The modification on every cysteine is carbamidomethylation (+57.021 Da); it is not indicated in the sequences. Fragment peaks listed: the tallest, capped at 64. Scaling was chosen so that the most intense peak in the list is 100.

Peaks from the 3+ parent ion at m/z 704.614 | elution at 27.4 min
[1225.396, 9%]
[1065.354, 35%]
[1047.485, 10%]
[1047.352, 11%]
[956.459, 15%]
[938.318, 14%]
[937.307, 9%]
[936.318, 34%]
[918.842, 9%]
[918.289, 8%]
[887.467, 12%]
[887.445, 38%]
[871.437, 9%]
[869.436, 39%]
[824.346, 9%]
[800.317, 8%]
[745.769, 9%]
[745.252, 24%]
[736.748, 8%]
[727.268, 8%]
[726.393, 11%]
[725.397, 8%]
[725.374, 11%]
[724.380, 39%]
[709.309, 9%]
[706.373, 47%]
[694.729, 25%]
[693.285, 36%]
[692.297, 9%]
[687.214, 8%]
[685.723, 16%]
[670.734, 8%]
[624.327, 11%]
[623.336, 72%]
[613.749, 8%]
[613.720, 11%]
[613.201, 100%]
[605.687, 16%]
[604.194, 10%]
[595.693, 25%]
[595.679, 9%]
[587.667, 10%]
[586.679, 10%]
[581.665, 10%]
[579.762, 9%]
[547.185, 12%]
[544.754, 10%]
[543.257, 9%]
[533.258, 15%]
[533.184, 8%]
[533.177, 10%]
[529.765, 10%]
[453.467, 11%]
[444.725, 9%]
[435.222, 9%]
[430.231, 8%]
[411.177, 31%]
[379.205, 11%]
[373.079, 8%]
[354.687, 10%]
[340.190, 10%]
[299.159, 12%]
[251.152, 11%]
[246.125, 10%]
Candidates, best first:
1) LHCIVTYCEY[+79.9663]CQEEK [0.99]
Modifications: phosphorylation on Y10
Monoisotopic mass: 2110.8200 Da
Cleavages seen: 10 of 14
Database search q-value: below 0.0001
Species: Homo sapiens
Order not fixed by the main ion series: L1-H2, I4-V5, Q12-E13, E14-K15
Peaks accounted for: 533.258 is y4, 693.285 is y5 +C, 936.318 is y6 +Y[+79.9663], 1065.354 is y7 +E, 533.184 is y7++, 1225.396 is y8 +C, 613.201 is y8++, 694.729 is y9++ +Y, 745.252 is y10++ +T, 251.152 is b2 +LH, 411.177 is b3 +C, 623.336 is b5 +IV, 724.380 is b6 +T, 887.445 is b7 +Y, 1047.485 is b8 +C, 918.842 is b13++, 1047.352 is y7-H2O, 604.194 is y8-H2O++, 685.723 is y9-H2O++, 736.748 is y10-NH3++, 706.373 is b6-H2O, 869.436 is b7-H2O, 435.222 is b7-H2O++, 579.762 is b9-H2O++, 373.079 is int(EY[+79.9663]), 547.185 is int(CQEE)

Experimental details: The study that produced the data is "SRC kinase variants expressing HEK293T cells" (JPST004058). The sample material stems from Homo sapiens. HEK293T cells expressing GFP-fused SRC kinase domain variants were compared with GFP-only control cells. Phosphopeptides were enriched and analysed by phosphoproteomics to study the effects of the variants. The sample: strain: HEK293T; material: cell lysate; extract: TiO2 phosphopeptide enrichment. Digestion of the proteins employed trypsin.